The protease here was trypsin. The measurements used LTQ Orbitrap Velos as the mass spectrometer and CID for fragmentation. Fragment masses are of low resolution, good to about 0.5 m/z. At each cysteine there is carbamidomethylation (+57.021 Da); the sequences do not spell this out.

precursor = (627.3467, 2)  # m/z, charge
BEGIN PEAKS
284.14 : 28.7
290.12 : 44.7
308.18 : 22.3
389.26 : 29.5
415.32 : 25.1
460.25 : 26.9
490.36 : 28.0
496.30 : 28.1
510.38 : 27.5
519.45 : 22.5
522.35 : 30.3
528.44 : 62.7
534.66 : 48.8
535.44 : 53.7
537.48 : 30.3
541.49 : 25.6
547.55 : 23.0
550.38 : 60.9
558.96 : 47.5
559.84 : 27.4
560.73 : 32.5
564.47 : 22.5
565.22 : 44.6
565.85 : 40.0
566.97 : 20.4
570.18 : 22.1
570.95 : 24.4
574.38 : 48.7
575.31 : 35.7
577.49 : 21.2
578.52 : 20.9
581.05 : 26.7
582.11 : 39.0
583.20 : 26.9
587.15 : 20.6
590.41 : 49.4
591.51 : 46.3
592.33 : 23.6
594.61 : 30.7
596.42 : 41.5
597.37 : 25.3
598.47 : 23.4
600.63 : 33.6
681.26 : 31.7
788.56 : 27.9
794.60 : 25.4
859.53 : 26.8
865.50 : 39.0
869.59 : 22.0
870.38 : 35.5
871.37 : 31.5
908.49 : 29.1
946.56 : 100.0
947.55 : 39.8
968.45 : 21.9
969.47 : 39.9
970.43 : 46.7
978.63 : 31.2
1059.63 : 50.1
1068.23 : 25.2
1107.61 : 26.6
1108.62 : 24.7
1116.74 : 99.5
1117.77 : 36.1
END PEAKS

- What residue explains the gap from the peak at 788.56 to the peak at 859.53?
  The residue matching the gap of 70.97 is alanine (A), residue mass 71.04.

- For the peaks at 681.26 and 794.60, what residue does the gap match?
  The gap equals 113.34 and corresponds to leucine or isoleucine (L/I), which has a residue mass of 113.08.

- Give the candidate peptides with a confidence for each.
  HGISATNIALEK
Confidence: 99%

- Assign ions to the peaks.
  389.26: y3
460.25: y4
788.56: y7
859.53: y8
946.56: y9
1059.63: y10
1116.74: y11
558.96: y11++
308.18: b3
681.26: b7
794.60: b8
865.50: b9
978.63: b10
1107.61: b11
290.12: b3-H2O
947.55: y9 13C
1117.77: y11 13C

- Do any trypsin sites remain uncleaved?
  None were missed.

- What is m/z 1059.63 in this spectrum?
  m/z 1059.63 is identified as y10, representing the last 10 residues (ISATNIALEK), charge 1+.

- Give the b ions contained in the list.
  b3, b7, b8, b9, b10 and b11.